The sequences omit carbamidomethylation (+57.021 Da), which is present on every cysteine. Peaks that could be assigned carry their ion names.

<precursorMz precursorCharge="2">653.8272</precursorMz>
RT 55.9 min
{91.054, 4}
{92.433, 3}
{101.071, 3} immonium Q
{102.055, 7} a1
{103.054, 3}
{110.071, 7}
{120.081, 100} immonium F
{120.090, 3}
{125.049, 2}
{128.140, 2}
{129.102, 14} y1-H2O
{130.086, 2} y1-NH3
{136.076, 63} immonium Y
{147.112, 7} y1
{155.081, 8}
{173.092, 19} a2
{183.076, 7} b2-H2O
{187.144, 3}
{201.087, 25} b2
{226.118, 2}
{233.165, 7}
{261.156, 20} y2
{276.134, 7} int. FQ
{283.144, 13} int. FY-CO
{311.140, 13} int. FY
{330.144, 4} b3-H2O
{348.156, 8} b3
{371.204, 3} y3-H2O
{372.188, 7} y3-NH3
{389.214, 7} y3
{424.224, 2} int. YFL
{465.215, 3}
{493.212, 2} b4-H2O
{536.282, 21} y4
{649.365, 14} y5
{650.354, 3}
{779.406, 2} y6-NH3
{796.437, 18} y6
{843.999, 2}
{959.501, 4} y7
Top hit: EAFYFLFQNK
Confidence in the match: confident, 99%
Lower-ranked matches: none close
Modified residues: none; Elemental formula: C65H87N13O16; Monoisotopic mass: 1305.6394 Da; Intensity explained: 88%; Bond coverage: 8 of 9; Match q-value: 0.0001; Order not shown by the fragments: E1-A2

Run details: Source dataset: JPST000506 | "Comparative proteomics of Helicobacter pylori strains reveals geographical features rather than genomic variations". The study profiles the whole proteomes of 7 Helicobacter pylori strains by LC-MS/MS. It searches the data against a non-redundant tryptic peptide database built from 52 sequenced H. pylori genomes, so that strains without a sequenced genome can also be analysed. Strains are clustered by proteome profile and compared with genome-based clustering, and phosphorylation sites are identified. Recorded for this sample: organism: Helicobacter pylori. Proteolysis: trypsin.